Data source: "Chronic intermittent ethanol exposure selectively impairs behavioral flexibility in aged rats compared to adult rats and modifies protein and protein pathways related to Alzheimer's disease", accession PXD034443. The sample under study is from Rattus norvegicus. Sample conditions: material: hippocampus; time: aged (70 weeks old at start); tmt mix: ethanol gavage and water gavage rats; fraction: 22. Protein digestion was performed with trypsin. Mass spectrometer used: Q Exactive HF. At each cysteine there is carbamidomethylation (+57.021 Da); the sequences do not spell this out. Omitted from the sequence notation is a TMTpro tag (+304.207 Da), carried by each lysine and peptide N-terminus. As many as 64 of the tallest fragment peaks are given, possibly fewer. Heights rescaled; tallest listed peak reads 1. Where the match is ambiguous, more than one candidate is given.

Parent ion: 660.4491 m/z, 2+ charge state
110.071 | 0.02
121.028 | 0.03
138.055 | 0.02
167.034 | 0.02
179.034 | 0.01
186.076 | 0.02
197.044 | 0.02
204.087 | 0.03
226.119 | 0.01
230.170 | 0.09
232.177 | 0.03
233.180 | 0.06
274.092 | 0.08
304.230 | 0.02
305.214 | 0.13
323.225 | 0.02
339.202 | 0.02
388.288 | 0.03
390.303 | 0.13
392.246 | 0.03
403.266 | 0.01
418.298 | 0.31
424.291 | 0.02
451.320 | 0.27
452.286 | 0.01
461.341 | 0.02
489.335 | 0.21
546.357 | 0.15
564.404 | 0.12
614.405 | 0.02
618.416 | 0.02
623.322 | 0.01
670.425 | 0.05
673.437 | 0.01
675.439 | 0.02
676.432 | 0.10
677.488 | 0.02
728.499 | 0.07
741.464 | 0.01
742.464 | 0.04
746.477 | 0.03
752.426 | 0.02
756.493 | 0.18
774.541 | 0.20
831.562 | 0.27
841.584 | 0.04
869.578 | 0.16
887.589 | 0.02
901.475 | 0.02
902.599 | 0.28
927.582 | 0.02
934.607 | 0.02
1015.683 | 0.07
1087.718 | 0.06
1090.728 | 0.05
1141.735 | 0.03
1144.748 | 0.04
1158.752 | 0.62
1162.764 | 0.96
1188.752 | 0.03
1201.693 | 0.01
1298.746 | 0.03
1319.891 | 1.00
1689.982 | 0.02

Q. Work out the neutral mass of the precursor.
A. By the relation M = (m/z − 1.00728) × 2, M is 1318.884 Da.

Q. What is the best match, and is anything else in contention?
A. LAGPLLK
P(correct): 98%
Runners-up: n/a

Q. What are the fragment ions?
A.
- 226.119: internal AGP
- 305.214: cleaved tag
- 339.202: internal AGPL
- 390.303: a1
- 418.298: b1
- 451.320: y1
- 461.341: a2
- 489.335: b2
- 546.357: b3
- 564.404: y2
- 677.488: y3
- 728.499: a5
- 756.493: b5
- 774.541: y4
- 831.562: y5
- 841.584: a6
- 869.578: b6
- 902.599: y6
- 1319.891: prec

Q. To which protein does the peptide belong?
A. Delta-1-pyrroline-5-carboxylate synthase (Aldh18a1, A0A8I6AAN3), residues 418 to 424.